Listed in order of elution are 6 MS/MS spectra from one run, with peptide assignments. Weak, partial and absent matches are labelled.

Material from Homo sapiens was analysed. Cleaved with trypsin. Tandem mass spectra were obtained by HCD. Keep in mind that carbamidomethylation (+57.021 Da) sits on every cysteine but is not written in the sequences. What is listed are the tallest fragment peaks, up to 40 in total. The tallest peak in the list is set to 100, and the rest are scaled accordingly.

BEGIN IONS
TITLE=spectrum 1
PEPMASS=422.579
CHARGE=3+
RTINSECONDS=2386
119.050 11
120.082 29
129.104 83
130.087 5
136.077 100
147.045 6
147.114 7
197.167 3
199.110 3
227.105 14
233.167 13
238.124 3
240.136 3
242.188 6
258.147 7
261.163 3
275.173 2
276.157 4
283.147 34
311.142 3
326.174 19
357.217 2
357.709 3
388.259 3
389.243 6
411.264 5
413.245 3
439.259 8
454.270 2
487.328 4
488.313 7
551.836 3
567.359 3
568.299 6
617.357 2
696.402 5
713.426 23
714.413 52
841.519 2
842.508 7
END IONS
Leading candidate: YFLKPEVLQ(+0.98)K (99%)
Marked peaks: 120.082 = imm(F), 129.104 = y1-H2O, 130.087 = y1-NH3, 136.077 = imm(Y), 147.114 = y1, 199.110 = internal PE-CO, 227.105 = internal PE, 233.167 = internal FL-CO, 242.188 = internal LK, 258.147 = y2-H2O, 261.163 = internal FL, 276.157 = y2, 283.147 = a2, 311.142 = b2, 326.174 = internal PEV, 357.709 = y6++, 389.243 = y3, 413.245 = y7-NH3++, 439.259 = internal PEVL, 454.270 = internal KPEV, 488.313 = y4, 551.836 = y9++, 617.357 = y5, 696.402 = y6-H2O, 714.413 = y6, 842.508 = y7

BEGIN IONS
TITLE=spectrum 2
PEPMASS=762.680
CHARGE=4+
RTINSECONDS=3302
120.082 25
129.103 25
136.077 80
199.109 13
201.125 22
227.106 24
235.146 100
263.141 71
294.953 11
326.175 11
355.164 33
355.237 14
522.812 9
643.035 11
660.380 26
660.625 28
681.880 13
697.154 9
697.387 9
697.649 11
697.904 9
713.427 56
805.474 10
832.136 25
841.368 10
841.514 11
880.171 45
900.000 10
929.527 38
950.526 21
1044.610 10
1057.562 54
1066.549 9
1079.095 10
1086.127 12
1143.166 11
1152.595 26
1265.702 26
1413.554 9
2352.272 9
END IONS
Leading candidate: VYFPEQIHDVVRATKYFLKPEVLQK (60%)
Marked peaks: 120.082 = imm(F), 129.103 = y1-H2O, 136.077 = imm(Y), 199.109 = internal PE-CO, 227.106 = internal PE, 235.146 = a2, 263.141 = b2, 326.175 = internal PEV, 355.164 = internal PEQ, 660.380 = y22++++, 660.625 = y22++++ iso1, 713.427 = y6, 841.514 = y7, 880.171 = y22+++, 1086.127 = y18++

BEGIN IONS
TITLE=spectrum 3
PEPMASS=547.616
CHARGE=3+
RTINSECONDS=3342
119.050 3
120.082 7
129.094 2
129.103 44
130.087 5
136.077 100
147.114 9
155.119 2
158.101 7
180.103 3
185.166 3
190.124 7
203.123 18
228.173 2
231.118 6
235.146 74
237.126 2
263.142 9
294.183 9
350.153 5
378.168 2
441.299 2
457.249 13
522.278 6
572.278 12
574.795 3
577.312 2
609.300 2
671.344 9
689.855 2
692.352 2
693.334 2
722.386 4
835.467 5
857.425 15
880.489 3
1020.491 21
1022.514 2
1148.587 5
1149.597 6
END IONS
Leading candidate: YVMVKYWVDYFK (99%)
Marked peaks: 120.082 = imm(F), 129.103 = y1-H2O, 130.087 = y1-NH3, 136.077 = imm(Y), 147.114 = y1, 203.123 = internal VM-CO, 228.173 = internal VK, 231.118 = internal VM, 235.146 = a2, 263.142 = b2, 294.183 = y2, 350.153 = internal YW, 378.168 = internal VDY, 457.249 = y3, 522.278 = internal MVKY, 572.278 = y4, 574.795 = y8++, 671.344 = y5, 689.855 = y10++, 857.425 = y6, 1020.491 = y7, 1148.587 = y8, 1149.597 = y8 iso1

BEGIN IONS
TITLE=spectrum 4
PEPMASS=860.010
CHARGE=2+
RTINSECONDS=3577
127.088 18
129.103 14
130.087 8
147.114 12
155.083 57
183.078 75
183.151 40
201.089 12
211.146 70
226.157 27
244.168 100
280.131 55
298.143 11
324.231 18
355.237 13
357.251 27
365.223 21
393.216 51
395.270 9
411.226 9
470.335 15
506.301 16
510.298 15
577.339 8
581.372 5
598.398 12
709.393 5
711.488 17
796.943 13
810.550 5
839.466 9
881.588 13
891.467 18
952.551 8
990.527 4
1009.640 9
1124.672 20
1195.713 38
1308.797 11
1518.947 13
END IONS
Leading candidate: (+42.01)-SAPLIADQAVLQLLPK (99%)
Marked peaks: 129.103 = y1-H2O, 130.087 = y1-NH3, 147.114 = y1, 183.078 = b2-H2O, 183.151 = internal PL-CO, 201.089 = b2, 211.146 = internal PL, 226.157 = y2-H2O, 244.168 = y2, 280.131 = b3-H2O, 298.143 = b3, 324.231 = internal PLI, 355.237 = internal LQL, 357.251 = y3, 393.216 = b4-H2O, 395.270 = internal APLI, 411.226 = b4, 470.335 = y4, 506.301 = b5-H2O, 510.298 = internal PLIAD, 577.339 = b6-H2O, 581.372 = y5-NH3, 598.398 = y5, 711.488 = y6, 810.550 = y7, 881.588 = y8, 891.467 = b9-H2O, 990.527 = b10-H2O, 1009.640 = y9, 1124.672 = y10, 1195.713 = y11, 1308.797 = y12, 1518.947 = y14

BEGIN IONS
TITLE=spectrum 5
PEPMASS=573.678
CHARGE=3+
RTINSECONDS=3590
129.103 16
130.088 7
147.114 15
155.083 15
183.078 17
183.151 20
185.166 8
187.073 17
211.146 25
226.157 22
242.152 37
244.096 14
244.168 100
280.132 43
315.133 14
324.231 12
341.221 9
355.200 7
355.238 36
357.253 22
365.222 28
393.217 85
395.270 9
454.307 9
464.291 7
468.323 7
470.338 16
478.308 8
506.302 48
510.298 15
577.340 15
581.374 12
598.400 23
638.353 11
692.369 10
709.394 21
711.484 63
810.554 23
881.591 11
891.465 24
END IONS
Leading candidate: (+42.01)-SAPLIADQAVLQLLPK (99%)
Marked peaks: 129.103 = y1-H2O, 130.088 = y1-NH3, 147.114 = y1, 183.078 = b2-H2O, 183.151 = internal PL-CO, 187.073 = internal AD, 211.146 = internal PL, 226.157 = y2-H2O, 242.152 = internal LQ, 244.096 = internal DQ, 244.168 = y2, 280.132 = b3-H2O, 315.133 = internal ADQ, 324.231 = internal PLI, 341.221 = internal VLQ, 355.238 = internal LQL, 357.253 = y3, 393.217 = b4-H2O, 395.270 = internal APLI, 454.307 = internal VLQL, 468.323 = internal LQLL, 470.338 = y4, 506.302 = b5-H2O, 510.298 = internal PLIAD, 577.340 = b6-H2O, 581.374 = y5-NH3, 598.400 = y5, 638.353 = internal PLIADQ, 692.369 = b7-H2O, 711.484 = y6, 810.554 = y7, 881.591 = y8, 891.465 = b9-H2O

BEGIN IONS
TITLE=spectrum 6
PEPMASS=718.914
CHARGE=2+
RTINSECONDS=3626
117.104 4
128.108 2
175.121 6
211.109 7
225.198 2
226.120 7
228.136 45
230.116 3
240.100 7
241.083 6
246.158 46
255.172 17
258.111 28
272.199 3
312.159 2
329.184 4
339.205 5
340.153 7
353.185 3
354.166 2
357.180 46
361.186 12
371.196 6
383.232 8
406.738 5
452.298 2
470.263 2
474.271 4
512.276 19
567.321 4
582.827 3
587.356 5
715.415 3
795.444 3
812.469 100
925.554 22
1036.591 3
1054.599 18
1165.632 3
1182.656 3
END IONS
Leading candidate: (+42.01)-IVQELPQLLDAR (99%)
Marked peaks: 128.108 = a1, 175.121 = y1, 226.120 = internal PQ, 228.136 = internal VQ, 230.116 = internal QE-CO, 240.100 = internal QE-H2O, 246.158 = y2, 255.172 = b2, 258.111 = internal QE, 339.205 = internal LPQ, 353.185 = internal QEL-H2O, 357.180 = internal VQE, 361.186 = y3, 371.196 = internal QEL, 383.232 = b3, 406.738 = y7++, 470.263 = internal VQEL, 474.271 = y4, 512.276 = b4, 567.321 = internal PQLLD, 582.827 = y10-H2O++, 587.356 = y5, 715.415 = y6, 795.444 = y7-NH3, 812.469 = y7, 925.554 = y8, 1036.591 = y9-H2O, 1054.599 = y9, 1165.632 = y10-NH3, 1182.656 = y10